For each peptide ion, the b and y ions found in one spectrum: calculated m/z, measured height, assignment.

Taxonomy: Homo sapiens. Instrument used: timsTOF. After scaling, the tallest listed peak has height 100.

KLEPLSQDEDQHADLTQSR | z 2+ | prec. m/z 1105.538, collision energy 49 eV
<pre>
581.366 (35) = b5
604.341 (100) = y5
719.368 (22) = y6
1055.523 (40) = y9
1155.553 (40) = b10
1170.550 (25) = y10
</pre>

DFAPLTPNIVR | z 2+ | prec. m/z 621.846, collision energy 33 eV
<pre>
263.103 (53) = b2
334.140 (59) = b3
387.271 (21) = y3
544.277 (32) = b5
598.367 (64) = y5
699.415 (66) = y6
812.499 (100) = y7
909.552 (22) = y8
980.589 (46) = y9
</pre>

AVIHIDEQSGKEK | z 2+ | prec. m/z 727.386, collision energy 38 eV
<pre>
421.256 (73) = b4
534.340 (67) = b5
649.367 (23) = b6
676.362 (93) = y6
805.405 (40) = y7
920.432 (49) = y8
1033.516 (100) = y9
</pre>

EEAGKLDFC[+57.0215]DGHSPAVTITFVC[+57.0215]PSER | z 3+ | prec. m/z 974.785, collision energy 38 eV
<pre>
488.246 (77) = y4
515.246 (62) = b5
628.330 (45) = b6
648.277 (49) = y5
723.801 (100) = b13^2+
738.879 (93) = y13^2+
857.380 (91) = b16^2+
894.414 (38) = y7
964.446 (77) = b18^2+
995.461 (100) = y8
1108.546 (38) = y9
1138.039 (19) = b21^2+
1165.483 (37) = b10
1476.752 (23) = y13
</pre>

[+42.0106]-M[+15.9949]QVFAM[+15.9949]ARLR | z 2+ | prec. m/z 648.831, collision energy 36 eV
<pre>
288.203 (63) = y2
417.180 (100) = b3
515.341 (26) = y4
662.377 (15) = y5
733.414 (27) = y6
782.321 (80) = b6
1009.459 (15) = b8
1122.543 (13) = b9
</pre>